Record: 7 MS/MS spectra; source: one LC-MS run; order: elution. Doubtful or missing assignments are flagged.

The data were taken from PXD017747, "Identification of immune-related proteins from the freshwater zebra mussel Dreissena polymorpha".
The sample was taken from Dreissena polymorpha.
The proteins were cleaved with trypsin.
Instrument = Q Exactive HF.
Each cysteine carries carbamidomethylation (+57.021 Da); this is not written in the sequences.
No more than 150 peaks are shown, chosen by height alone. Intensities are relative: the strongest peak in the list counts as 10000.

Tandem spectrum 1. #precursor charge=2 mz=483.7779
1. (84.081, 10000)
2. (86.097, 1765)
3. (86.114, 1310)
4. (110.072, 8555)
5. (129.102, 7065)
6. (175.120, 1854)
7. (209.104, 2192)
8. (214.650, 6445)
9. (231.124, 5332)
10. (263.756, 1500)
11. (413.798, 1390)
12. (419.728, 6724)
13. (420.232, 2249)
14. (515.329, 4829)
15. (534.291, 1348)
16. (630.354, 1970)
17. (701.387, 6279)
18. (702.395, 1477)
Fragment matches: 175.120 y1+ +R; 515.329 y4+ +LLN; 630.354 y5+ +D; 701.387 y6+ +A; 419.728 y7++ +H; 209.104 HA internal; 84.081 immonium K-NH3; 86.097 immonium L/I; 110.072 immonium H; 420.232 y7++ 13C; 702.395 y6+ 13C
Top candidate: KHADLLNR (prob. 95%)
Elemental formula: C41H71N15O12 | Matched intensity: 66% | Order taken from the database: L5-N7

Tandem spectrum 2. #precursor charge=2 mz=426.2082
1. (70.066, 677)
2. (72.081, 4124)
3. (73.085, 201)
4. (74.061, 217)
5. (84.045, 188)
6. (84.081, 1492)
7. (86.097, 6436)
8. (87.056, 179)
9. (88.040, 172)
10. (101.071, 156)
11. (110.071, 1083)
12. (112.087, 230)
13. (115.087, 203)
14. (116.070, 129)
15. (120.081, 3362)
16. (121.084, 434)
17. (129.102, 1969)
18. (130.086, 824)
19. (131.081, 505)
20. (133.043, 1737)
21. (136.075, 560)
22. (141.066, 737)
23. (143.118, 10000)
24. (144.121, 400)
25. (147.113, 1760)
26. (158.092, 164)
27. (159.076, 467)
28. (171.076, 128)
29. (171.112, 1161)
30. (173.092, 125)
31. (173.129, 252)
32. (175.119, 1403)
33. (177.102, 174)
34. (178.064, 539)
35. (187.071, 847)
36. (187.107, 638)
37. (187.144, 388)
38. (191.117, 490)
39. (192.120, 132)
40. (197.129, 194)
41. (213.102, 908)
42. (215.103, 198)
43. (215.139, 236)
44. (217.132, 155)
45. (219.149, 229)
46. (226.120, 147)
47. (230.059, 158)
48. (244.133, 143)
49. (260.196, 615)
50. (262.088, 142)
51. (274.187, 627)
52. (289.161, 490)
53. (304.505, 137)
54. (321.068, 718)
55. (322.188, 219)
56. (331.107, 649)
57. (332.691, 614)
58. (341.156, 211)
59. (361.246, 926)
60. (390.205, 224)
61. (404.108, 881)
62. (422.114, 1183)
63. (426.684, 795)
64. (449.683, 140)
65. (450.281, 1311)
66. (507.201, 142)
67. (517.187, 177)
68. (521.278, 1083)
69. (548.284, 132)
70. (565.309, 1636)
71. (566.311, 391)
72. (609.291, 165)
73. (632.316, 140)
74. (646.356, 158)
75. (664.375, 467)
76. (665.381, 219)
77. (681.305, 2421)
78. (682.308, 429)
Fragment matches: 147.113 y1+ +K; 260.196 y2+ +L; 361.246 y3+ +T; 521.278 y4+ +C; 681.305 y5+ +C; 341.156 y5++; 171.112 b2+ +GL; 129.102 y1-H2O+; 130.086 y1-NH3+; 143.118 a2+; 187.144 TL-CO internal; 197.129 TL-H2O internal; 215.139 TL internal; 321.068 CC internal; 404.108 CCT-H2O internal; 422.114 CCT internal; 74.061 immonium T; 84.081 immonium K-NH3; 86.097 immonium L/I; 133.043 immonium C(cam); 144.121 a2+ 13C; 682.308 y5+ 13C
Top candidate: GLCCTLK (prob. 80%)

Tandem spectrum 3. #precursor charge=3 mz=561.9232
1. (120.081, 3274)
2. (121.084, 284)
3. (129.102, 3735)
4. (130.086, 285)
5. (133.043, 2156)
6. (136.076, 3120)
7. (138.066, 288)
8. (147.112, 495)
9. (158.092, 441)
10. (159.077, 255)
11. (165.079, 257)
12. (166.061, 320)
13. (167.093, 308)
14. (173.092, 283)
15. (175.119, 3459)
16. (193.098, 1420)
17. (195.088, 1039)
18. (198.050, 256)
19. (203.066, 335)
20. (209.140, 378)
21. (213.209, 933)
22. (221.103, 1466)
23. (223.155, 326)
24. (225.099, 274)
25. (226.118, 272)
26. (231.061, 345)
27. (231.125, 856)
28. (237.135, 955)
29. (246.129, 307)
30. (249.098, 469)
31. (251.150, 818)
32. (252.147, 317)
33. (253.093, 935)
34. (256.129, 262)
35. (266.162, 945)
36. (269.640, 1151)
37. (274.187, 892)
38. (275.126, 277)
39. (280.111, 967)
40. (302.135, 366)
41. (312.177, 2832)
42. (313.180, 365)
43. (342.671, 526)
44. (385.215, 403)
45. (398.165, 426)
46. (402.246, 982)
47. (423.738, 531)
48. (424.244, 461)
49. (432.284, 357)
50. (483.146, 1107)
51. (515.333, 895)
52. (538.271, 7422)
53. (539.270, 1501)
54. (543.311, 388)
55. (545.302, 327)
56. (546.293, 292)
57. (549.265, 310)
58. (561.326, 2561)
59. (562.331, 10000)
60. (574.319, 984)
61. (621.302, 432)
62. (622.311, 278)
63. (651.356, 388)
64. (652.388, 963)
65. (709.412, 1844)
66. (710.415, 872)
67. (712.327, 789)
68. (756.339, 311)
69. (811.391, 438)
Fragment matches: no assignments
Top candidate: not identified

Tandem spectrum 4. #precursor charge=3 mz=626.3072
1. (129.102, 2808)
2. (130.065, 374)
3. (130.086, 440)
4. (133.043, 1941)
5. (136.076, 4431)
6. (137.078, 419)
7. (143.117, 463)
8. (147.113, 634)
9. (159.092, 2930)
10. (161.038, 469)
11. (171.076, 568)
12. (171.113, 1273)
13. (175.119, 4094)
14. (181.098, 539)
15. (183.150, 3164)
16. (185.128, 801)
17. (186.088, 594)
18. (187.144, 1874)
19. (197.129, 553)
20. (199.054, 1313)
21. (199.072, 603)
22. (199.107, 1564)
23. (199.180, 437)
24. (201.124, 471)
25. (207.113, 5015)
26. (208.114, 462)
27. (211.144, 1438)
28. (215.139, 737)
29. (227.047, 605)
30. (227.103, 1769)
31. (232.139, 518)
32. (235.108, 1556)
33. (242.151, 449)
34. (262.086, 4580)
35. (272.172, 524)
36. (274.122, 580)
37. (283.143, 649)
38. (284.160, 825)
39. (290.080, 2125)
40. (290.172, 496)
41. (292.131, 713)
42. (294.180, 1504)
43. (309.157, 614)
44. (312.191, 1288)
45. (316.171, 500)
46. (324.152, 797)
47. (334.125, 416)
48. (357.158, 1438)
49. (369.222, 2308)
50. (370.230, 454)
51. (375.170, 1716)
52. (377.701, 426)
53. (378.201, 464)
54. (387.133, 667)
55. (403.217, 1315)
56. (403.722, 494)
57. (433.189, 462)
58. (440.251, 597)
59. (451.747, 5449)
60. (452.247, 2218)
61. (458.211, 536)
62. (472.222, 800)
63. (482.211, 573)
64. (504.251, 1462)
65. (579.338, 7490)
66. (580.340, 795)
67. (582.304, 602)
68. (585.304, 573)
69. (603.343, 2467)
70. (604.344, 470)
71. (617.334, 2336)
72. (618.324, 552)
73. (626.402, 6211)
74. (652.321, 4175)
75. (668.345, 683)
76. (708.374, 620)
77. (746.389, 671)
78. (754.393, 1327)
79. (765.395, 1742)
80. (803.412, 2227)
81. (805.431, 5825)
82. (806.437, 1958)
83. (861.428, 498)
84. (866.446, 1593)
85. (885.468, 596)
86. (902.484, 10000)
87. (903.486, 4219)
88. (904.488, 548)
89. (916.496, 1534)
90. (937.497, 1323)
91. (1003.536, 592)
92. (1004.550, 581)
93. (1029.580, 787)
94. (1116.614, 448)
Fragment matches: no assignments
Top candidate: no confident match

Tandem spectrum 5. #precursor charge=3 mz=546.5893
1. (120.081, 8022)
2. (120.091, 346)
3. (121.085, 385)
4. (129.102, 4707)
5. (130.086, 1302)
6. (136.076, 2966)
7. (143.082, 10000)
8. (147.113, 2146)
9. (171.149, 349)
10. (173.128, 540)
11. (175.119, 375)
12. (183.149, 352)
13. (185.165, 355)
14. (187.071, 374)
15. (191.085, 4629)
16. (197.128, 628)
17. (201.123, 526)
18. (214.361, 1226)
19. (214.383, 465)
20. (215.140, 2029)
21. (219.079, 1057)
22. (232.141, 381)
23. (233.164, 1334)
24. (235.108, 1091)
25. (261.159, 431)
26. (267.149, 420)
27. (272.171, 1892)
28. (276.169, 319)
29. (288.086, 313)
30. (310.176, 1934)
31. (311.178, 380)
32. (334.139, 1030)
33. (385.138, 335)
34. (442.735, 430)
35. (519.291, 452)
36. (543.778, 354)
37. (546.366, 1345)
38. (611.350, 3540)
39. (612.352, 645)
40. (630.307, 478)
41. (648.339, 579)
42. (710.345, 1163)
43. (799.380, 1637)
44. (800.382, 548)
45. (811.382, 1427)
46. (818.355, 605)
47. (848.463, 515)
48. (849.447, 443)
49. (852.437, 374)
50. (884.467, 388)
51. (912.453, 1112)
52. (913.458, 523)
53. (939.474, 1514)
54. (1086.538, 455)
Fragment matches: 147.113 y1+ +K; 310.176 y2+ +Y; 811.382 y7+; 939.474 y8+ +K; 1086.538 y9+ +F; 543.778 y9++; 710.345 y12++ +ADF; 219.079 b2+ +SM; 129.102 y1-H2O+; 130.086 y1-NH3+; 191.085 a2+; 173.128 TV-CO internal; 187.071 AD internal; 201.123 TV internal; 276.169 FK internal; 334.139 ADF internal; 120.081 immonium F; 136.076 immonium Y; 121.085 immonium F 13C; 311.178 y2+ 13C
Top candidate: SMADFFKDGETVYK (prob. 90%)
Elemental formula: C74H108N16O24S | Matched intensity: 50% | Order taken from the database: S1-M2, A3-F5, D8-V12

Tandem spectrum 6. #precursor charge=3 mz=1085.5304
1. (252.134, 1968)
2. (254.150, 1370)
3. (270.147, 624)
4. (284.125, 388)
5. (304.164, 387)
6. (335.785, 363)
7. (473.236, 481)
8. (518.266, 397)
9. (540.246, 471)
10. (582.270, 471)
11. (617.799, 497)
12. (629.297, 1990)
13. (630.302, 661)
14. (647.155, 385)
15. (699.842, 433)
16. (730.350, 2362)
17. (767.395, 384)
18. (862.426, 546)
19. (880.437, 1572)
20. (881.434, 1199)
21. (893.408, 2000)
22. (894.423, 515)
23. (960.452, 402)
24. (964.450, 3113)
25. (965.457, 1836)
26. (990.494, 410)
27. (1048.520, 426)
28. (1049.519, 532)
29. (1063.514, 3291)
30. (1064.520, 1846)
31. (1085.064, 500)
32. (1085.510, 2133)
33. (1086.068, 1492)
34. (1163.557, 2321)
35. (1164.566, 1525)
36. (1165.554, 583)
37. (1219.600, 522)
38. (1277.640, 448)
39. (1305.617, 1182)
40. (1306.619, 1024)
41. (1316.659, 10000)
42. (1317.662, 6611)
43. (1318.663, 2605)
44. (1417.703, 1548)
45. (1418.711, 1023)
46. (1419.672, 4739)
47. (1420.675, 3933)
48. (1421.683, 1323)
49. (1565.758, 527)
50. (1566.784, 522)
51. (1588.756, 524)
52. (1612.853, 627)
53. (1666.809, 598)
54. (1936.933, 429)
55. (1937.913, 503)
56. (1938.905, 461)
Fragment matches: no assignments
Top candidate: no confident match

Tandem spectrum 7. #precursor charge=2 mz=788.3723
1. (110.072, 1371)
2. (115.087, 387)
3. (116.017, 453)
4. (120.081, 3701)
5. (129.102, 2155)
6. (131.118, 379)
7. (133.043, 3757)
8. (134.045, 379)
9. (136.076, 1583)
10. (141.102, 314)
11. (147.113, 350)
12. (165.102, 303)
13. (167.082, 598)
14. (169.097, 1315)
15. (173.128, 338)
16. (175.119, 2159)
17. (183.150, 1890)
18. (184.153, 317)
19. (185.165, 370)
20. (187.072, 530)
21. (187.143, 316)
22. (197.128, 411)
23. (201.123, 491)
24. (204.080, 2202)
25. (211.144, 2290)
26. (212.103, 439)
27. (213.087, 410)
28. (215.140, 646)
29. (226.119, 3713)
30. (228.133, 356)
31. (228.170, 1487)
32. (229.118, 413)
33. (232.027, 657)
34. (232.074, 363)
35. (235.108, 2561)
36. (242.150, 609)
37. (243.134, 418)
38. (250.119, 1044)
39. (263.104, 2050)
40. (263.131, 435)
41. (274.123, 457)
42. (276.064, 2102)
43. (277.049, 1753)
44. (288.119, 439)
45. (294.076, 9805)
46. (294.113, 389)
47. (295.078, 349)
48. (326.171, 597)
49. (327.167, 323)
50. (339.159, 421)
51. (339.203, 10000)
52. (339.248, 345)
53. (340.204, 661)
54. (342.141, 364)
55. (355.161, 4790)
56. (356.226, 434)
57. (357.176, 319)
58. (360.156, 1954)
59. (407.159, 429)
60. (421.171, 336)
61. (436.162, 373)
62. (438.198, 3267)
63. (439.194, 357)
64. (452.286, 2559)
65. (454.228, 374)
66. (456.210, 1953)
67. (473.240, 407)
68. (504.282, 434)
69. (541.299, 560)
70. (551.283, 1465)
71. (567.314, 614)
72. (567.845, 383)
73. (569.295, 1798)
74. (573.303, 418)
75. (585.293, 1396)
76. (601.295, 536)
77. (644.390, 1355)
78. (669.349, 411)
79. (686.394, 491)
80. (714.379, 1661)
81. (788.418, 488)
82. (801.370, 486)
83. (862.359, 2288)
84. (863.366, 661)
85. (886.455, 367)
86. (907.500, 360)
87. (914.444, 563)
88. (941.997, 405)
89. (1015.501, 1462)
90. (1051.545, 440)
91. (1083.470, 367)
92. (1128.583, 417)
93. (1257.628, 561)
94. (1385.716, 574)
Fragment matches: no assignments
Top candidate: none found